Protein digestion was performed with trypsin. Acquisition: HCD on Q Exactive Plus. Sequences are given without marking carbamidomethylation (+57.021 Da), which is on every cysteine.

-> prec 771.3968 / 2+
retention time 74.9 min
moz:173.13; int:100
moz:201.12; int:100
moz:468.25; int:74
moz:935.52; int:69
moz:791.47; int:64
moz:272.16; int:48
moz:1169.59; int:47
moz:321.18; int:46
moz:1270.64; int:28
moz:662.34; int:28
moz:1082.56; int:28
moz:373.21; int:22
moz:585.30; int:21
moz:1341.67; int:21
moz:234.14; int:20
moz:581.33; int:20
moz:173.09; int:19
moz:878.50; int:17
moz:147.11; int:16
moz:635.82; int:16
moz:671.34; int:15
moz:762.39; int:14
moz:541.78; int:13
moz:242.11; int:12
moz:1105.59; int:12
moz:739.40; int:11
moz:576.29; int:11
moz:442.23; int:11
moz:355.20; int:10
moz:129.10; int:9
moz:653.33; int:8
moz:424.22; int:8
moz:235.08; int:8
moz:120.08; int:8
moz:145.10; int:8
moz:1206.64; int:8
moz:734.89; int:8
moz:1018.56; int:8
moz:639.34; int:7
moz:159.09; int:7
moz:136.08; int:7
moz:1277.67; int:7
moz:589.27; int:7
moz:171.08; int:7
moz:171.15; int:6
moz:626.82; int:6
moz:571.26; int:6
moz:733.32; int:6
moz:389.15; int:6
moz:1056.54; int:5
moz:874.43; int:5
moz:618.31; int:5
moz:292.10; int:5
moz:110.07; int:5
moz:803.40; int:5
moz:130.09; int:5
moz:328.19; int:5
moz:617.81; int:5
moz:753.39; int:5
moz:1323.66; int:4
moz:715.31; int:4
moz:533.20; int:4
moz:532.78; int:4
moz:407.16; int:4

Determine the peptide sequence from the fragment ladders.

A neutral mass of 1540.779 Da follows from the precursor at m/z 771.3968 with charge 2+.

For the y series, read from the C-terminus and start from water plus a proton (19.018):
y1 147.11: +128.09 = K
y2 234.14: +87.03 = S
y3 321.18: +87.04 = S
y4 468.25: +147.07 = F
y5 581.33: +113.08 = L/I
y7 791.47: +210.14 = a gap that may be L/I + P (this step gives no order)
y8 878.50: +87.03 = S
y9 935.52: +57.02 = G
y10 1082.56: +147.04 = M(+15.99)
y11 1169.59: +87.03 = S
y12 1270.64: +101.05 = T
y13 1341.67: +71.03 = A
Gap between the last y ion and the whole peptide (MH+): 200.12 = a gap that may be L/I + S, or T + V (this step gives no order)

b ladder from the N-terminus, baseline proton = 1.007:
b2 201.12: +200.11 = a gap that may be L/I + S, or T + V (this step gives no order)
b3 272.16: +71.04 = A
b4 373.21: +101.05 = T

These steps get as far as [gap 200.11]ATSM(ox)GS[gap 210.14]LFSSK, leaving the gaps open. L is written for L/I.

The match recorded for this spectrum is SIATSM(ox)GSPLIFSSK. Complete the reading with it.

SI weighs 200.116, for the gap of 200.11.
PL weighs 210.137, for the gap of 210.14.
Total: 1540.781 Da calculated, 1540.779 Da from the precursor.

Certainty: 0.99
Fragment annotation: 120.08 -> F immonium, 129.10 -> y1-H2O, 130.09 -> y1-NH3, 145.10 -> int. AT-CO, 147.11 -> y1, 173.09 -> int. AT, 173.13 -> a2, 201.12 -> b2, 234.14 -> y2, 235.08 -> int. SM(ox), 242.11 -> int. GSP, 272.16 -> b3, 292.10 -> int. SM(ox)G, 321.18 -> y3, 355.20 -> b4-H2O, 373.21 -> b4, 389.15 -> int. M(ox)GSP, 407.16 -> int. ATSM(ox), 442.23 -> b5-H2O, 468.25 -> y4, 532.78 -> y10-H2O++, 541.78 -> y10++, 576.29 -> y11-H2O++, 581.33 -> y5, 585.30 -> y11++, 589.27 -> b6-H2O, 626.82 -> y12-H2O++, 635.82 -> y12++, 639.34 -> y13-CH4SO++, 662.34 -> y13-H2O++, 671.34 -> y13++, 733.32 -> b8-H2O, 739.40 -> precursor-CH4SO++, 762.39 -> precursor-H2O++, 791.47 -> y7, 878.50 -> y8, 935.52 -> y9, 1018.56 -> y10-CH4SO, 1056.54 -> b11-H2O, 1082.56 -> y10, 1105.59 -> y11-CH4SO, 1169.59 -> y11, 1206.64 -> y12-CH4SO, 1270.64 -> y12, 1277.67 -> y13-CH4SO, 1323.66 -> y13-H2O, 1341.67 -> y13